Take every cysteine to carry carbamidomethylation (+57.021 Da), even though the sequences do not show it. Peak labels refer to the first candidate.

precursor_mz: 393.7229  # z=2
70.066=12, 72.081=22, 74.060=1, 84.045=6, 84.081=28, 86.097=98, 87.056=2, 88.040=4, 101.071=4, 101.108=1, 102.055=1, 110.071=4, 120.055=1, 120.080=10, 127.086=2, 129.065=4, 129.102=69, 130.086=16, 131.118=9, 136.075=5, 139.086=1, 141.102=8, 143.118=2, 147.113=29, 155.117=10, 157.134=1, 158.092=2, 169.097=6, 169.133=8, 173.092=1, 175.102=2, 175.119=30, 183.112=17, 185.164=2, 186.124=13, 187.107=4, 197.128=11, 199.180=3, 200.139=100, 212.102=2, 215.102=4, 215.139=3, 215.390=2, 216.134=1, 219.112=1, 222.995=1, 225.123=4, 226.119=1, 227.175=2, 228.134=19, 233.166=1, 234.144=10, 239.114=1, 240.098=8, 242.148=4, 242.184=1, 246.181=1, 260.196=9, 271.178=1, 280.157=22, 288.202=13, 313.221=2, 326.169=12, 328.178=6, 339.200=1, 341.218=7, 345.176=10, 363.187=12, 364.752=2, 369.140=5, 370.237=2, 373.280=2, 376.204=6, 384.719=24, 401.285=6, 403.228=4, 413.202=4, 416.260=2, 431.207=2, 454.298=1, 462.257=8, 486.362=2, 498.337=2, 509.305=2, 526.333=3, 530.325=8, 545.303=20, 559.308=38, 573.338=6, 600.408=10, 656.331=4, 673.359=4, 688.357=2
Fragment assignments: 200.139 [a_2], 86.097 [imm(L/I)], 129.102 [y_1-H2O], 559.308 [y_5], 147.113 [y_1], 84.081 [imm(K-NH3)], 384.719 [precursor-H2O++], 72.081 [imm(V)], 280.157 [y_5++], 228.134 [b_2], 130.086 [y_1-NH3], 70.066 [imm(P)], 326.169 [int PVE], 363.187 [y_3], 197.128 [int PV], 345.176 [y_3-H2O], 234.144 [y_2], 462.257 [y_4], 169.133 [int PV-CO], 84.045 [imm(E-H2O)], 413.202 [int PVES], 87.056 [a_1], 102.055 [imm(E)], 216.134 [y_2-H2O], 101.108 [imm(K)]
Interpretation: NLPVESK
Conf.: 98%
Other contenders: none in contention
Formula: C34H59N9O12; Bonds covered: 5 of 6; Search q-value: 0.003; Residues the ladder does not order: N1-L2

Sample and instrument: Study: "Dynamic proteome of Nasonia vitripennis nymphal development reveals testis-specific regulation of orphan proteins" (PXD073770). Sample species: Nasonia vitripennis. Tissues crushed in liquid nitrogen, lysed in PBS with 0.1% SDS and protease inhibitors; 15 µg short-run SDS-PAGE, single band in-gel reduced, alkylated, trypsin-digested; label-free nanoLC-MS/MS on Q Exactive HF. Digestion of the proteins employed trypsin. Analysis was carried out on Q Exactive HF.